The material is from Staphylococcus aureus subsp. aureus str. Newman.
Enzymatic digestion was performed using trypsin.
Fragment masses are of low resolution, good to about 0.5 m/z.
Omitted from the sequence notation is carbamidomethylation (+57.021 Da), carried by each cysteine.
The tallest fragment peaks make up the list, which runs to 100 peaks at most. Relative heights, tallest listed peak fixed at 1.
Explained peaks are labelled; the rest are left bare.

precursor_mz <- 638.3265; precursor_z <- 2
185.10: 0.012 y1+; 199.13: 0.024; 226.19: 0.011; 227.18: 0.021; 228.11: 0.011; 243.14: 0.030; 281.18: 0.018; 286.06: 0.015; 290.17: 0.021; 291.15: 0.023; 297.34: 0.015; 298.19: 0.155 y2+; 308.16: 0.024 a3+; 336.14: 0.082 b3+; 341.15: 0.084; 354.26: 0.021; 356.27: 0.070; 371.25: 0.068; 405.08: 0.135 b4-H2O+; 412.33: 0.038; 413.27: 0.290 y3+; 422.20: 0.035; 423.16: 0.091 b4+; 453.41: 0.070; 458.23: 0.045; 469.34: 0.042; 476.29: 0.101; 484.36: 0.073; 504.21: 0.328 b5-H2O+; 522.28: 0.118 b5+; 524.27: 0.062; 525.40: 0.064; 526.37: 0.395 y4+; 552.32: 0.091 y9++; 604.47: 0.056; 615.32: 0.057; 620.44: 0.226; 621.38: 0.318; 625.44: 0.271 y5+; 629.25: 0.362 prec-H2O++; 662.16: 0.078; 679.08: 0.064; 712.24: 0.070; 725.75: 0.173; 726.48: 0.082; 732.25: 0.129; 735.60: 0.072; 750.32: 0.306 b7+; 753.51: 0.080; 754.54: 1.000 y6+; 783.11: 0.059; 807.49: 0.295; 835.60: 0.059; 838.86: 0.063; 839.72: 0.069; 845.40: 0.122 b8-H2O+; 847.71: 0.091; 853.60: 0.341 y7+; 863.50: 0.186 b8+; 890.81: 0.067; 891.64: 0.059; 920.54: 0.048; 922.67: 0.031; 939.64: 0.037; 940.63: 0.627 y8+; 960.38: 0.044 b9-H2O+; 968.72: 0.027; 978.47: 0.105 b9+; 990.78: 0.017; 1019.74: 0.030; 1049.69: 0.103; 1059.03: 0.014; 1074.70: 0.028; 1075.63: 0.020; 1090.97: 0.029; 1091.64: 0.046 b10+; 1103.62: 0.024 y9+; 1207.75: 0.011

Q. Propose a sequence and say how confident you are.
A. DGYSVEVIDLR(+10), probability 99%

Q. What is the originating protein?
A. Pyruvate dehydrogenase E1 component subunit beta (pdhB, P0A0A3), residues 227 to 237 (shared; other genes: 2).

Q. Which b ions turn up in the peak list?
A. b3, b4, b5, b7, b8, b9 and b10.

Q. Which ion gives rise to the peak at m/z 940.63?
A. m/z 940.63 is y8+: the last 8 residues (SVEVIDLR), charge 1+.

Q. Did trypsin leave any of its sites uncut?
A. Count: 0.